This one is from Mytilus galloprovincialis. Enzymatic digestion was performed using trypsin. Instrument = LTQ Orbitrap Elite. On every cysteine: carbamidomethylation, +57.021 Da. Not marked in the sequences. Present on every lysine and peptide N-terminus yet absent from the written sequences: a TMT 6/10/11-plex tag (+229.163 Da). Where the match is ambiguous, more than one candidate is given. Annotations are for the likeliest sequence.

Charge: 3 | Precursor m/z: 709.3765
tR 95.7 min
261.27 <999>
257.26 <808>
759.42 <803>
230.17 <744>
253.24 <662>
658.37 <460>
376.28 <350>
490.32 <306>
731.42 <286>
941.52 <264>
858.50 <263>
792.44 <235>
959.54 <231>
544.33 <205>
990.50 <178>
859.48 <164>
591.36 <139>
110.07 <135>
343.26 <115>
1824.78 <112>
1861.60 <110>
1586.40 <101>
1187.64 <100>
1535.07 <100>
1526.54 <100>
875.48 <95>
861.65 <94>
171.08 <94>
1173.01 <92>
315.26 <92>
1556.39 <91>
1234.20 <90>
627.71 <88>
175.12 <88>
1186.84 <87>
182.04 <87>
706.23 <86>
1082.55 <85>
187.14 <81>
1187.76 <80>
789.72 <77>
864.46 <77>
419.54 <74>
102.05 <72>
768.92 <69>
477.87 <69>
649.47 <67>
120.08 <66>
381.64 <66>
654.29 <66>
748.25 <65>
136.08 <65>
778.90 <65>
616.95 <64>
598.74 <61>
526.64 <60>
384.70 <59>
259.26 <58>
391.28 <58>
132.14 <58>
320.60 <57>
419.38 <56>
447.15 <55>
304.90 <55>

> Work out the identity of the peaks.
y1+ = 376.28 | y2+ = 490.32 | y3+ = 591.36 | y5+ = 792.44 | b1+ = 343.26 | b4+ = 544.33 | b5+ = 658.37 | b6+ = 759.42 | b7+ = 858.50 | b8+ = 959.54 | b10+ = 1187.64 | y6-CH4SO+ = 875.48 | y7-CH4SO+ = 990.50 | b8-H2O+ = 941.52 | a1+ = 315.26 | a6+ = 731.42 | tag ion = 230.17

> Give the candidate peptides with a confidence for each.
ISGGNTVTIDM(ox)SNTNK
Posterior probability: 0.99
Alternatives: none in contention

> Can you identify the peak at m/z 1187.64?
The peak at m/z 1187.64 comes from b10+, that is, the first 10 residues (ISGGNTVTID), charge 1+.

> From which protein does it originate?
Hemicentin (MGAL_10B052986, A0A8B6GHQ6), residues 3237 to 3252; the same sequence is also encoded elsewhere (other genes: 1).